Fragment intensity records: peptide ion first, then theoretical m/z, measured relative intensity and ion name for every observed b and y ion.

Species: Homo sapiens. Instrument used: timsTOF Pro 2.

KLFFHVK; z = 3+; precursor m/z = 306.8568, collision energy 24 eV
• [246.1812 100] <y2>
• [677.3770 96] <y5>
• [383.2401 88] <y3>
• [389.2547 71] <b3>
• [530.3085 61] <y4>

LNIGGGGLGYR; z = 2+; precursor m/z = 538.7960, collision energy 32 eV
• [736.3737 100] <y8>
• [963.5007 53] <y10>
• [849.4577 39] <y9>
• [565.3093 35] <y5>
• [508.2878 30] <y4>
• [395.2037 28] <y3>
• [679.3522 22] <y7>
• [228.1343 21] <b2>
• [622.3307 18] <y6>
• [902.4730 7] <b10>

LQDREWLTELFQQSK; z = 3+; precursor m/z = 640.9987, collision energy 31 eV
• [637.3304 100] <y5>
• [471.2456 75] <b7(2+)>
• [828.3999 69] <b6>
• [980.5048 66] <y8>
• [642.3206 58] <b5>
• [490.7560 55] <y8(2+)>
• [490.2620 47] <y4>
• [879.4570 47] <y7>
• [780.3963 43] <b12(2+)>
• [362.2034 38] <y3>
• [840.4230 33] <y13(2+)>
• [904.4523 30] <y14(2+)>
• [642.8328 29] <b10(2+)>
• [521.7695 27] <b8(2+)>
• [319.1689 26] <y5(2+)>
• [586.2908 26] <b9(2+)>
• [750.4145 25] <y6>
• [941.4839 25] <b7>
• [1093.5887 23] <y9>
• [1171.5742 23] <b9>
• [1042.5316 18] <b8>
• [414.7036 14] <b6(2+)>